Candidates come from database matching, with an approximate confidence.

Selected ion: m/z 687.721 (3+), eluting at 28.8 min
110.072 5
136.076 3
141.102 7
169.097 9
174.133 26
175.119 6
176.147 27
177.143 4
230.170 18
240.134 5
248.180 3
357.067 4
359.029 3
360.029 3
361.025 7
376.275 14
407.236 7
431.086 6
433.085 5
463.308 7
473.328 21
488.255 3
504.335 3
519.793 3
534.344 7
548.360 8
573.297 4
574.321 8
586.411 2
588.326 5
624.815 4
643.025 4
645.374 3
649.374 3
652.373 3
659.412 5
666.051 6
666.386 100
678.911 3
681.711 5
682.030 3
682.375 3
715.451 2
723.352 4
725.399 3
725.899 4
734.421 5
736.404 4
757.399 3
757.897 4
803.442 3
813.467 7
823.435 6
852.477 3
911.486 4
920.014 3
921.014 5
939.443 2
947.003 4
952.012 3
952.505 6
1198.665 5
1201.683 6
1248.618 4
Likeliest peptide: (tmt)-EEVRPM(ox)LQVADATK(tmt) (prob. 90%)
Chemical formula: C83[13C]8H155N21[15N]2O28S; Matched intensity: 35%; Bonds covered: 4 of 13; Protein's organism: Oceanidesulfovibrio marinus; Measured neutral mass: 2060.141 Da; Residues the ladder does not order: E1-E2, V3-V9, A10-D11, A12-T13
Ions assigned: tag ion = 230.170; y1 = 376.275; b2 = 488.255; y3 = 548.360; y4-H2O = 645.374; precursor-CH4SO+++ = 666.386; precursor-H2O+++ = 681.711; y5 = 734.421; b11++ = 757.399; b11++ 13C = 757.897

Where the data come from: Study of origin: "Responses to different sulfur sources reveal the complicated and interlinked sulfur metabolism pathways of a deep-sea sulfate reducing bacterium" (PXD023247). The sample derives from Oceanidesulfovibrio marinus. Cells lysed by sonication in 8 M urea; reduced, alkylated, trypsin digested; TMT labelled, pooled; high-pH reverse-phase fractionation; nanoLC-MS/MS on Q Exactive Plus, NSI positive mode, data-dependent acquisition. Recorded for this sample: run type: fraction series; strain: CS1; material: cells. Proteolysis was carried out with trypsin. The peptide ions were fragmented by HCD; the mass spectrometer was Q Exactive Plus.